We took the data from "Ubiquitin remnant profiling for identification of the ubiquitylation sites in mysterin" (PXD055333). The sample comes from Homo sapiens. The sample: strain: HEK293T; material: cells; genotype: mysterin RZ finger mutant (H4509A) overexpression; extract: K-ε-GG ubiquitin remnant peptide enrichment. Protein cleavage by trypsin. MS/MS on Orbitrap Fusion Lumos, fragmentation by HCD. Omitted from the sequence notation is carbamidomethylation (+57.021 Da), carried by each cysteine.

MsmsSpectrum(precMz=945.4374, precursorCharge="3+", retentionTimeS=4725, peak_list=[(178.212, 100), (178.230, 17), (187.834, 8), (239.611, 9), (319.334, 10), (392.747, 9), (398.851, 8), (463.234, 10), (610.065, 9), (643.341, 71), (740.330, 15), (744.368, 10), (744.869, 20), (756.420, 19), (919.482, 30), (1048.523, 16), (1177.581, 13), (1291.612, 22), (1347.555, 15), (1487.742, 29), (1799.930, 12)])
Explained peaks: 643.341 -> y5; 756.420 -> y6; 919.482 -> y7; 1048.523 -> y8; 1291.612 -> y10; 1487.742 -> y12; 744.368 -> y12^2; 463.234 -> b3; 740.330 -> b5; 1347.555 -> b10
Candidates: {"GYK(+114.04)YNPMYSEPVDQEYLPEELR": "90%"}
Precursor error: -0.0 ppm | Matched intensity: 52% | Cleavages seen: 8 of 21 | Species: Homo sapiens | Precursor neutral mass: 2833.290 Da | Stretches of unproven order: G1-K3, Y4-N5, P6-E10, P11-V12, D13-Q14, P18-R22